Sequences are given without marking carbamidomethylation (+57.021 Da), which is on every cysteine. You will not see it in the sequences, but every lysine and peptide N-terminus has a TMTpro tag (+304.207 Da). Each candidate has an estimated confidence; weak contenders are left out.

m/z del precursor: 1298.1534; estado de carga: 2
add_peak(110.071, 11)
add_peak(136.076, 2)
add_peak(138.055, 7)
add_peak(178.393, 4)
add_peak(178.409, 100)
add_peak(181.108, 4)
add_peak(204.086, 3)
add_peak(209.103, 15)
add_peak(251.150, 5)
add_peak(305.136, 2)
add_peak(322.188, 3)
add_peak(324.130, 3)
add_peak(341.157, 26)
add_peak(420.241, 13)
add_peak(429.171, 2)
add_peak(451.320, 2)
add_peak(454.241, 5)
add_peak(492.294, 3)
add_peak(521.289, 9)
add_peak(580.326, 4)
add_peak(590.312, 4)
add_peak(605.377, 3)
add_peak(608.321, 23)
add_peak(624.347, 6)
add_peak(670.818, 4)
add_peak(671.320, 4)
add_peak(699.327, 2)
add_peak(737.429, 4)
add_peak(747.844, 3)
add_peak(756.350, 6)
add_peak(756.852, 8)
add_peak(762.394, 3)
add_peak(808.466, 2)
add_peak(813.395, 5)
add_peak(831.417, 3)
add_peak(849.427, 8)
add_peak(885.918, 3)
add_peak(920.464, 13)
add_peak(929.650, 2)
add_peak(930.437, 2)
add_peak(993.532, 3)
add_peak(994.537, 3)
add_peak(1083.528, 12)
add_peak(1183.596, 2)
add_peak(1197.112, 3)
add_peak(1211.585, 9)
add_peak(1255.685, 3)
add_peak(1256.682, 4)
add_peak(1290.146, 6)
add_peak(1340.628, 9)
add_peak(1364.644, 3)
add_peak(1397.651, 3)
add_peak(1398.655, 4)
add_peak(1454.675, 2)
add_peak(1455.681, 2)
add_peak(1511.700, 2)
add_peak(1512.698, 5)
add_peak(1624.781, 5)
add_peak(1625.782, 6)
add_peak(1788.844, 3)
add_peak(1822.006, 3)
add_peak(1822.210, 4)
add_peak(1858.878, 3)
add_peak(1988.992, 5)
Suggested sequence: DTSPGSAYQEGGGLYALGLIHAN
Confidence in the match: 99%
Not ruled out: none in contention
Mods: only the fixed ones; Elemental formula: C108[13C]7H176N28[15N]2O38; Theoretical neutral mass: 2594.2937 Da; Explained intensity: 53%; Taxon: Homo sapiens; Peptide ends: one end was not made by the enzyme
Matched peaks:
| m/z | ion |
|---|---|
| 110.071 | H immonium |
| 136.076 | Y immonium |
| 181.108 | int HA-28 |
| 209.103 | int HA |
| 251.150 | int IH |
| 322.188 | int IHA |
| 324.130 | y3-17 |
| 341.157 | y3 |
| 420.241 | b1 |
| 454.241 | y4 |
| 521.289 | b2 |
| 580.326 | a3 |
| 590.312 | b3-18 |
| 608.321 | b3 |
| 624.347 | y6 |
| 737.429 | y7 |
| 762.394 | b5 |
| 808.466 | y8 |
| 831.417 | b6-18 |
| 849.427 | b6 |
| 920.464 | b7 |
| 1083.528 | b8 |
| 1183.596 | a9 |
| 1211.585 | b9 |
| 1255.685 | y13 |
| 1256.682 | y13+i |
| 1340.628 | b10 |
| 1397.651 | b11 |
| 1398.655 | b11+i |
| 1454.675 | b12 |
| 1455.681 | b12+i |
| 1511.700 | b13 |
| 1624.781 | b14 |
| 1625.782 | b14+i |
| 1858.878 | b16 |

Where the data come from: Taxon: Homo sapiens. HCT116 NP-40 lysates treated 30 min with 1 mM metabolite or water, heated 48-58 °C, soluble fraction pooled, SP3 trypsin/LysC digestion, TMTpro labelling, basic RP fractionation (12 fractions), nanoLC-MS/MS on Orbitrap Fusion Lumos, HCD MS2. The sample: strain: HCT116; material: cell lysate; extract: soluble fraction after 48-58 °C heat gradient; multiplexed treatments: water control, O-acetyl-ADP-ribose, ADP-ribose, nicotinamide, NAD, AMP (1 mM each). The proteins were cleaved with trypsin. Spectra were acquired by HCD fragmentation; the instrument was Orbitrap Fusion Lumos.